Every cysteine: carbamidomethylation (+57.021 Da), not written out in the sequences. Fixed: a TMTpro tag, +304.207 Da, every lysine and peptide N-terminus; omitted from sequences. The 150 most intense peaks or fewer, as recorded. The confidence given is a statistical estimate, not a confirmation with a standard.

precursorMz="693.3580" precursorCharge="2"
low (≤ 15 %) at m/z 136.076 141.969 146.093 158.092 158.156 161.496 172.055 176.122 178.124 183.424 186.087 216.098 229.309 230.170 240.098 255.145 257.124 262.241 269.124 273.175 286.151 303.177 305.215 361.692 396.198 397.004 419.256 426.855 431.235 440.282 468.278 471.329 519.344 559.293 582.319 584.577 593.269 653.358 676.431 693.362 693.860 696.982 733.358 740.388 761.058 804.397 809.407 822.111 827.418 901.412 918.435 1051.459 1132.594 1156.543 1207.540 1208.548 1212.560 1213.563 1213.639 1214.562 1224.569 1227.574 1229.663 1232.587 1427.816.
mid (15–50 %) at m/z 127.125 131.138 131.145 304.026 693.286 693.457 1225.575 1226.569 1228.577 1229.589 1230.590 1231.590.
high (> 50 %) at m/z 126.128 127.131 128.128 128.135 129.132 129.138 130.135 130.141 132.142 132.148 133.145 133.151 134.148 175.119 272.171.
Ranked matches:
* YNASSQQQR [very high, 99%]
Modifications: only the fixed ones; Theoretical neutral mass: 1384.7020 Da; Precursor mass error: -0.4 ppm; Share of listed intensity explained: 70%; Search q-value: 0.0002; Protein: Rho GTPase-activating protein 12 (Arhgap12, A0A8I6AN18); Residues: 388-396; Taxon: Rattus norvegicus
Assignments:
| m/z | ion |
|---|---|
| 126.128 | tag reporter |
| 127.125 | tag reporter |
| 127.131 | tag reporter |
| 128.128 | tag reporter |
| 128.135 | tag reporter |
| 129.132 | tag reporter |
| 129.138 | tag reporter |
| 130.135 | tag reporter |
| 130.141 | tag reporter |
| 131.138 | tag reporter |
| 131.145 | tag reporter |
| 132.142 | tag reporter |
| 132.148 | tag reporter |
| 133.145 | tag reporter |
| 133.151 | tag reporter |
| 134.148 | tag reporter |
| 136.076 | imm. Y |
| 158.092 | y1-NH3 |
| 175.119 | y1 |
| 176.122 | y1 13C |
| 286.151 | y2-NH3 |
| 303.177 | y2 |
| 305.215 | whole tag |
| 431.235 | y3 |
| 440.282 | a1 |
| 468.278 | b1 |
| 559.293 | y4 |
| 582.319 | b2 |
| 653.358 | b3 |
| 733.358 | y6 |
| 740.388 | b4 |
| 804.397 | y7 |
| 809.407 | b5-H2O |
| 827.418 | b5 |
| 901.412 | y8-NH3 |
| 918.435 | y8 |

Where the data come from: The sample was obtained from Rattus norvegicus. Recorded for this sample: strain: Wistar (RjHan:WI), male; material: liver; fraction: 2. Proteins were proteolysed with trypsin. Spectra from Q Exactive HF, fragmentation method HCD.